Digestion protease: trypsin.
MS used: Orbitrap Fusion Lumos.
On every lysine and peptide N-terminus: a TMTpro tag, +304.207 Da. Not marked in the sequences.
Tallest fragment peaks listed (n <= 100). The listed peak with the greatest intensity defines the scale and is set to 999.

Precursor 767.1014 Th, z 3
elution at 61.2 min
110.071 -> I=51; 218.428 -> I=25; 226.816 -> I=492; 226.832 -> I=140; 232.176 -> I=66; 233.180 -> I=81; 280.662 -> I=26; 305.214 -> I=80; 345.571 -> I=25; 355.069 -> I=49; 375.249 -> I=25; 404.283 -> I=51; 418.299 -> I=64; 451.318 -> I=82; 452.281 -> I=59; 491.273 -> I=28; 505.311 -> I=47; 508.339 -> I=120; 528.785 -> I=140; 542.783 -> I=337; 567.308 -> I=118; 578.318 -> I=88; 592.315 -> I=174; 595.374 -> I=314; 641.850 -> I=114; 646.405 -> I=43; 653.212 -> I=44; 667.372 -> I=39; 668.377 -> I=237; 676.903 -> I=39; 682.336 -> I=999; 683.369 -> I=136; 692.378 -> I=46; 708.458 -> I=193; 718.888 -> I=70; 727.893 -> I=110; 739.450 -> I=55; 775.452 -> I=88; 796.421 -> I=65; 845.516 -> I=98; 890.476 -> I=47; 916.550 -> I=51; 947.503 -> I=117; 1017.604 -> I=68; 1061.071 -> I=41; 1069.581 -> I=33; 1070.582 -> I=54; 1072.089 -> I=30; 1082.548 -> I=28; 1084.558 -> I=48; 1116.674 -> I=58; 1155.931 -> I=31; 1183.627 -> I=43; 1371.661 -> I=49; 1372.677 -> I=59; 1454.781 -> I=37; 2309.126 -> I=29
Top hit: VELEN(+0.98)GHVVTAHISGK (99%)
Chemical formula: C89[13C]14H169N23[15N]4O31
Mass error: -0.2 ppm
Matched intensity: 46%
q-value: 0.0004
Observed mass: 2298.282 Da
Order taken from the database: E2-L3
Peak labels: 451.318 is y1 | 508.339 is y2 | 595.374 is y3 | 708.458 is y4 | 845.516 is y5 | 916.550 is y6 | 1017.604 is y7 | 1116.674 is y8 | 676.903 is y10++ | 404.283 is b1 | 646.405 is b3 | 775.452 is b4 | 890.476 is b5 | 947.503 is b6 | 1084.558 is b7 | 542.783 is b7++ | 1183.627 is b8 | 592.315 is b8++ | 641.850 is b9++ | 692.378 is b10++ | 1454.781 is b11 | 727.893 is b11++ | 796.421 is b12++ | 683.369 is b10-H2O++ | 718.888 is b11-H2O++ | 110.071 is immonium H | 305.214 is whole tag